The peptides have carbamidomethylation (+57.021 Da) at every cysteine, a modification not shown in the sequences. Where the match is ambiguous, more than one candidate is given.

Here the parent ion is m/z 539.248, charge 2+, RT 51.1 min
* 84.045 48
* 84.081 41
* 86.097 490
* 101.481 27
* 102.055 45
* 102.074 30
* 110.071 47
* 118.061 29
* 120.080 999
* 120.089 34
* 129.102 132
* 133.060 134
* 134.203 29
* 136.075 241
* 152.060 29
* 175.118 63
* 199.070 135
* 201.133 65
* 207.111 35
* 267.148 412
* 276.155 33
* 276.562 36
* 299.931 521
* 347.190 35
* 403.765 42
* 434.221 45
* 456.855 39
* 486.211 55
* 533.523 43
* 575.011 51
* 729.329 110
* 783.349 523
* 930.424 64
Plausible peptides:
#1 FFSFDSAEK | 0.99
Formula: C51H68N10O16; Calculated mass: 1076.4815 Da; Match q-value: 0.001; Measured neutral mass: 1076.481 Da; Residues the ladder does not order: S3-D5, E8-K9
Interpreted peaks: 84.045 (Imm-E-H2O), 84.081 (Imm-K-NH3), 102.055 (Imm-E), 120.080 (Imm-F), 129.102 (y1-H2O), 267.148 (a2), 276.155 (y2), 347.190 (y3), 434.221 (y4), 783.349 (y7), 930.424 (y8)

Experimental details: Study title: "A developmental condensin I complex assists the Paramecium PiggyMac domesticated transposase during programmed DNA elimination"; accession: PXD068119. Source organism: Paramecium tetraurelia. Peptides were produced with trypsin as the protease. Instrument for these spectra: timsTOF Pro 2.